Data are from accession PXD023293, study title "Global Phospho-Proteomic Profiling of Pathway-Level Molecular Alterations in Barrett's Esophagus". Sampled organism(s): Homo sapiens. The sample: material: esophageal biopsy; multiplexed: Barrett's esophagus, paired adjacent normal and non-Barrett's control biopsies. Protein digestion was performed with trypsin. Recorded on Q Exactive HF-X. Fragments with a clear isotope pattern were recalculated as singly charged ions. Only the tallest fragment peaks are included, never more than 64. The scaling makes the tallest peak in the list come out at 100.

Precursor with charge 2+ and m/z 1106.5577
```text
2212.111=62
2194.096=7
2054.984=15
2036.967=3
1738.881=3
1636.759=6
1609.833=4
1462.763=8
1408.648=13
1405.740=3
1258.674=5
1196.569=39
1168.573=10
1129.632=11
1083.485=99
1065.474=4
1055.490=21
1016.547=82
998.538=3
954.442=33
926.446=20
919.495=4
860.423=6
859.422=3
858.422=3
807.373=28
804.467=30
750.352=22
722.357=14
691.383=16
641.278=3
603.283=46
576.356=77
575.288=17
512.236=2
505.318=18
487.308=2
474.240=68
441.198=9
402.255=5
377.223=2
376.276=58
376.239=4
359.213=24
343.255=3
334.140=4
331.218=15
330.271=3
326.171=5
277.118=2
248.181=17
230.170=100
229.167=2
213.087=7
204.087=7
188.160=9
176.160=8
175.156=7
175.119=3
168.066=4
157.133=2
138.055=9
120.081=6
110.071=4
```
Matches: {"(tmt)-EDEFGFEIPDIDAEK(tmt)": "high"}
Modified residues: a TMT 6/10/11-plex tag on the N-terminus and a TMT 6/10/11-plex tag on K15
Share of listed intensity explained: 89%
Protein: Acyl carrier protein, mitochondrial (NDUFAB1, O14561)
Protein's organism: Homo sapiens
Neutral mass: 2211.101 Da
Assignments: 120.081: immonium F, 213.087: int. PD, 230.170: intact tag, 277.118: int. EF, 326.171: int. IPD, 331.218: a1, 334.140: int. EFG, 359.213: b1, 376.276: y1, 441.198: int. PDID, 474.240: b2, 487.308: y2-H2O, 505.318: y2, 512.236: int. PDIDA, 575.288: a3, 576.356: y3, 603.283: b3, 641.278: int. PDIDAE, 691.383: y4, 722.357: a4, 750.352: b4, 804.467: y5, 807.373: b5, 919.495: y6, 926.446: a6, 954.442: b6, 998.538: y7-H2O, 1016.547: y7, 1055.490: a7, 1065.474: b7-H2O, 1083.485: b7, 1129.632: y8, 1168.573: a8, 1196.569: b8, 1258.674: y9, 1405.740: y10, 1408.648: b10, 1462.763: y11, 1609.833: y12, 1636.759: b12, 1738.881: y13, 2212.111: precursor